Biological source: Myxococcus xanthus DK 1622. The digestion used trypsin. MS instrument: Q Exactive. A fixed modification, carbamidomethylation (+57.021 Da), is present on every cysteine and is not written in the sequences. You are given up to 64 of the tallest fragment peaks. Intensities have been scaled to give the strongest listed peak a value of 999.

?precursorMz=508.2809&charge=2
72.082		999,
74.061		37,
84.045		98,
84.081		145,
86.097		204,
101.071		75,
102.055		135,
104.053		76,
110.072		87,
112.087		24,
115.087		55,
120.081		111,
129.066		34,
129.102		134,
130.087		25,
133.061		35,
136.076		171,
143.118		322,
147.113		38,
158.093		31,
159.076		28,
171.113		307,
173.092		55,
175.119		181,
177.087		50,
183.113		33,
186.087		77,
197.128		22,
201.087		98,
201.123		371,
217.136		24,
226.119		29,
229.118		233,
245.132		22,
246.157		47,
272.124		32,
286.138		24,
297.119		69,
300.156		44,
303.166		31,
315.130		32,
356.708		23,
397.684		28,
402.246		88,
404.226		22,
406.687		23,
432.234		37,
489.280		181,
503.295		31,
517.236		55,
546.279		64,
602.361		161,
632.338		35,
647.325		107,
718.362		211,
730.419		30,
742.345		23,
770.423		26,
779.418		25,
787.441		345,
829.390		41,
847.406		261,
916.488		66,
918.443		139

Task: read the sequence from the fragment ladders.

Given a precursor m/z of 508.2809 and a charge of 2+, the neutral mass equals 1014.547 Da.

y fragments, read from the C-terminus, starting with one water and one proton (19.018):
y1 175.119: +156.101 = R
y? 402.246: +227.127 = perhaps A + R, or L/I + N, or Q + V (order unknown)
y? 489.280: +87.034 = S
y? 602.361: +113.081 = L/I
y? 730.419: +128.058 = Q
y? 787.441: +57.022 = G
y? 916.488: +129.047 = E
From the final y ion to the full peptide (MH+): 99.07 = V

b ladder, starting at 1.007 for a proton, read from the N-terminus:
b2 229.118: +228.111 = perhaps D + L/I, or E + V, or M + P (order unknown)
b3 286.138: +57.020 = G

Combined: VEGQLS[gap 227.127]R. These steps give only the mass of each gap. L = Leu or Ile.

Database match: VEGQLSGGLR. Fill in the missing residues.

The gap of 227.127 is GGL, calculated 227.127.
Calculated mass 1014.546 Da; observed 1014.547 Da.

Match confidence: confident, 99%
Interpreted peaks:
y1 175.119
y4 402.246
y5 489.280
y6 602.361
y7 730.419
y8 787.441
y9 916.488
b2 229.118
b3 286.138
y1-NH3 158.093
y7-H2O 2+ 356.708
a2 201.123
internal GQ 186.087
internal EGQ-H2O 297.119
internal EGQ 315.130
immonium V 72.082
immonium E-H2O 84.045
immonium L/I 86.097
immonium Q 101.071
immonium E 102.055
immonium R-NH3 112.087
Another precursor seems to contribute: VAEATNWAR, charge 2, m/z 509.26; its peaks: b2 171.113, y2 246.157, b3 300.156, y3 432.234, y4 546.279, y5 647.325, y6 718.362, y7 847.406, y8 918.443